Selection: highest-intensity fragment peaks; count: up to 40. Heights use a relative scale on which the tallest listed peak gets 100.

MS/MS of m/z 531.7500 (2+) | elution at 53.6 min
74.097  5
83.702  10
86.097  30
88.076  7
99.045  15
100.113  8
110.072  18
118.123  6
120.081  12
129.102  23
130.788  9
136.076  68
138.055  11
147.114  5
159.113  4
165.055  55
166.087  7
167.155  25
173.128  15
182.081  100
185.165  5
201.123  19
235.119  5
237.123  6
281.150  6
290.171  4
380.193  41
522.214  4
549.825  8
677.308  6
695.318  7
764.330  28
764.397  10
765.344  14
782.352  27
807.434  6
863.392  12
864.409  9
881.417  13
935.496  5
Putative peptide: IEHPSMSVY
Match probability: 0.95
Molecular formula: C47H71N11O15S
Precursor mass error: +0.2 ppm
Intensity explained: 48%
Bond coverage: 4 of 8
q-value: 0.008
Measured neutral mass: 1061.485 Da
Stretches of unproven order: I1-H3, P4-M6
Matched peaks: imm(L/I) at 86.097, imm(H) at 110.072, imm(Y) at 136.076, y1 at 182.081, int(HP) at 235.119, y2 at 281.150, b3 at 380.193, b6-H2O at 677.308, b6 at 695.318, b7 at 782.352, b8 at 881.417

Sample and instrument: The sample was taken from Homo sapiens. Conditions of this sample: material: leukemic blasts; clinical group: acute myeloid leukemia; extract: MHC class I peptides. Protease digestion: not performed. The mass spectrometer was Q Exactive HF.